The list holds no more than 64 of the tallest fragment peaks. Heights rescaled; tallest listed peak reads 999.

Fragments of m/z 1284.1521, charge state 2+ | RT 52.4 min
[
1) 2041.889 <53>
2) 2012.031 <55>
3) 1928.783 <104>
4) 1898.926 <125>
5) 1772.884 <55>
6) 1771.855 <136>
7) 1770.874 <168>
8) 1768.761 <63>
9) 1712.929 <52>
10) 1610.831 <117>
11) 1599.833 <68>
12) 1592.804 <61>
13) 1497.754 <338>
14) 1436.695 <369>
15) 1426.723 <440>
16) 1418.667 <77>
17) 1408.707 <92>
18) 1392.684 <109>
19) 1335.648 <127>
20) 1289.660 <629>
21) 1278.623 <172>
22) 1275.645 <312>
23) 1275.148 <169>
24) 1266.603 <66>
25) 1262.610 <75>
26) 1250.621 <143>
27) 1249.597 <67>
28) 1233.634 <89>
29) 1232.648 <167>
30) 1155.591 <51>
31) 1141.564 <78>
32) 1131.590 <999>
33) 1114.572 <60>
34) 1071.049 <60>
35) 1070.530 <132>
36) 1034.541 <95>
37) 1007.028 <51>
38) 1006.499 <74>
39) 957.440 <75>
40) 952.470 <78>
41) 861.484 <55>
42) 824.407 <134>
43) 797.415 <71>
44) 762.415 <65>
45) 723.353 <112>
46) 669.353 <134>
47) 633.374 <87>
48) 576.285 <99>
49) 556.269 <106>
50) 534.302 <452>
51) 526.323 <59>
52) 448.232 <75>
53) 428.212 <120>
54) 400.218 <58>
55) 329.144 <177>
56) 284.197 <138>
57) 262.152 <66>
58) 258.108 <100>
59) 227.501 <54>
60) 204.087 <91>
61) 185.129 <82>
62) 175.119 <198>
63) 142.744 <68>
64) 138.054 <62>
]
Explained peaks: 175.119 = y1; 262.152 = y2; 448.232 = y3; 576.285 = y4; 723.353 = y5; 824.407 = y6; 1034.541 = y8; 1131.590 = y9; 1232.648 = y10; 1289.660 = y11; 1426.723 = y12; 1497.754 = y13; 1610.831 = y14; 1770.874 = y15; 1898.926 = y16; 2012.031 = y17; 1006.499 = y17++; 1155.591 = y20++; 258.108 = b3; 329.144 = b4; 428.212 = b5; 556.269 = b6; 669.353 = b7; 797.415 = b8; 957.440 = b9; 1070.530 = b10; 1141.564 = b11; 1278.623 = b12; 1335.648 = b13; 1436.695 = b14; 1114.572 = y9-NH3; 1408.707 = y12-H2O; 1418.667 = b14-H2O; 400.218 = a5; 1250.621 = a12; 1275.148 = parent-H2O++; 1275.645 = parent-NH3++
Candidate peptides:
1. AGEAVQLQC[Carbamidomethyl]LAHGTPPLTFQWSR (confidence 99%)
PTMs: carbamidomethylation on C9
Elemental formula: C114H175N33O33S
Monoisotopic mass: 2566.2751 Da
Error: +5.7 ppm
Share of listed intensity explained: 73%
Cleavages seen: 19 of 22
Organism: Bos taurus
Precursor neutral mass: 2566.290 Da
Order not shown by the fragments: A1-E3, P16-L17
Probably co-isolated: ALVLELC[Carbamidomethyl]C[Carbamidomethyl]NDESGEDVEVPYVR [z=2] - 185.129 = b2; 284.197 = b3; 526.323 = b5; 534.302 = y4; 633.374 = y5; 762.415 = y6; 861.484 = y7; 1249.597 = y11

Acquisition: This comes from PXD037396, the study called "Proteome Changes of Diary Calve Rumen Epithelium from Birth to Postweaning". Organism: Bos taurus. Experimental condition: strain: Holstein; material: rumen epithelium. Proteolytic enzyme: trypsin. For these measurements the instrument was Q Exactive HF and fragmentation was done by HCD.